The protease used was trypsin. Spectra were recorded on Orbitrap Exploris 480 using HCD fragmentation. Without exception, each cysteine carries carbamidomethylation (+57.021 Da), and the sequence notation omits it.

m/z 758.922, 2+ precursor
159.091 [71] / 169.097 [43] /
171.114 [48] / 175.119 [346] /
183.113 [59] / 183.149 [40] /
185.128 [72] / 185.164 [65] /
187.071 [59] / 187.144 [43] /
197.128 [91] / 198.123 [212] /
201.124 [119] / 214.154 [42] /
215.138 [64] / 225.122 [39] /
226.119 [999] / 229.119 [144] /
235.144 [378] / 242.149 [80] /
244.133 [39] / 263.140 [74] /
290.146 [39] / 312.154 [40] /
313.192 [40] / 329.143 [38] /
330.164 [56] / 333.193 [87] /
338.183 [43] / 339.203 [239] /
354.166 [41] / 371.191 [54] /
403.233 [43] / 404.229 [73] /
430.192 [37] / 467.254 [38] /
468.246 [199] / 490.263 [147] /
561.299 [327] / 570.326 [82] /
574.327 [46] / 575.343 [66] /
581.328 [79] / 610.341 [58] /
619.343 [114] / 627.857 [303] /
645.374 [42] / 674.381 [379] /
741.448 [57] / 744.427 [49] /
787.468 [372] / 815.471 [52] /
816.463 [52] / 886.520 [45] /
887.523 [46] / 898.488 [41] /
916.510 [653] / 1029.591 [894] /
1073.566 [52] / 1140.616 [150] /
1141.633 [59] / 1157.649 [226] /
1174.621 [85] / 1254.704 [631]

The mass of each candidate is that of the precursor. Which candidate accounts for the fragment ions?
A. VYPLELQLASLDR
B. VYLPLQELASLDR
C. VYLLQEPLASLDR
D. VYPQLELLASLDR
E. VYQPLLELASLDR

Choose D, VYPQLELLASLDR. Number of matched b and y ions: 10 for A, 10 for B, 10 for C, 13 for D and 11 for E.

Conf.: high
Ions assigned:
* 175.12 = y1
* 183.11 = internal SL-H2O
* 185.13 = internal LA
* 198.12 = internal PQ-CO
* 201.12 = internal SL
* 214.15 = internal QL-CO
* 226.12 = internal PQ
* 229.12 = internal LD
* 235.14 = a2
* 242.15 = internal QL
* 263.14 = b2
* 290.15 = y2
* 339.20 = internal PQL
* 371.19 = internal QLE
* 403.23 = y3
* 468.25 = internal PQLE
* 490.26 = y4
* 561.30 = y5
* 570.33 = y10-H2O++
* 581.33 = internal PQLEL
* 619.34 = y11-NH3++
* 627.86 = y11++
* 674.38 = y6
* 787.47 = y7
* 916.51 = y8
* 1029.59 = y9
* 1140.62 = y10-NH3
* 1157.65 = y10
* 1254.70 = y11